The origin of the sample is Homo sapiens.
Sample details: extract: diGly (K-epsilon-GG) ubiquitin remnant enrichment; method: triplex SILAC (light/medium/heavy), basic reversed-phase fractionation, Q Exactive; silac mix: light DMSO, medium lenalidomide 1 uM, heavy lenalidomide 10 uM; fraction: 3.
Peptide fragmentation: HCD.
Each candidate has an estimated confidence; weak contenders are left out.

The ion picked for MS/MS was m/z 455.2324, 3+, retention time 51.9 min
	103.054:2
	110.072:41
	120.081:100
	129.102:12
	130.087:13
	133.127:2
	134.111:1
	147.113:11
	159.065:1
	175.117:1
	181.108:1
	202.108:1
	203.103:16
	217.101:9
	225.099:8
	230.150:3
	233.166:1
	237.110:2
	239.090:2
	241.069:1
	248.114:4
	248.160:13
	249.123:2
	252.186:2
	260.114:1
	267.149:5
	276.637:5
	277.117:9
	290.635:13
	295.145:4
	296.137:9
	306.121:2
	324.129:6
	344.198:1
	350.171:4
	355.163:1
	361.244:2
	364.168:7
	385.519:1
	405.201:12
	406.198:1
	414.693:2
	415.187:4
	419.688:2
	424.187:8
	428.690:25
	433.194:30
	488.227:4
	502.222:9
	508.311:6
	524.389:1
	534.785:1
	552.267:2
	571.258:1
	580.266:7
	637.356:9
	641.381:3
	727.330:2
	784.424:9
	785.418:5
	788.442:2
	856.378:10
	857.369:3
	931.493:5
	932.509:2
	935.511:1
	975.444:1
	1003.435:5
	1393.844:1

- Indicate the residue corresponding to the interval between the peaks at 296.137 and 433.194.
  The difference is 137.057, which corresponds to histidine (H), residue mass 137.059.

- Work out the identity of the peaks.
  110.072	imm(H)
120.081	imm(F)
129.102	y1-H2O
130.087	y1-NH3
147.113	y1
217.101	b4++
225.099	b2
230.150	y2-H2O
248.160	y2
249.123	internal FE-CO
267.149	internal FF-CO
277.117	internal FE
290.635	b5++
295.145	internal FF
296.137	b3
355.163	b6-H2O++
361.244	y3
364.168	b6++
405.201	a4
415.187	b4-H2O
419.688	b7-H2O++
424.187	internal FFE
428.690	b7++
433.194	b4
502.222	b8++
508.311	y4
534.785	y8++
552.267	a5
571.258	internal FFEF
580.266	b5
637.356	y5
727.330	b6
784.424	y6
856.378	b7
931.493	y7
975.444	a8
1003.435	b8

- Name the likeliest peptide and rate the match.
  - HSAHFFEFLTK	0.99

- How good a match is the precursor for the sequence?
  m/z (calc) = 455.2313; error = +2.4 ppm.

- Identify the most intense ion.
  Peak m/z 120.081 -> imm(F): the immonium ion of phenylalanine.

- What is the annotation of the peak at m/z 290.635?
  The ion b5++ accounts for m/z 290.635: the first 5 residues (HSAHF), charge 2+.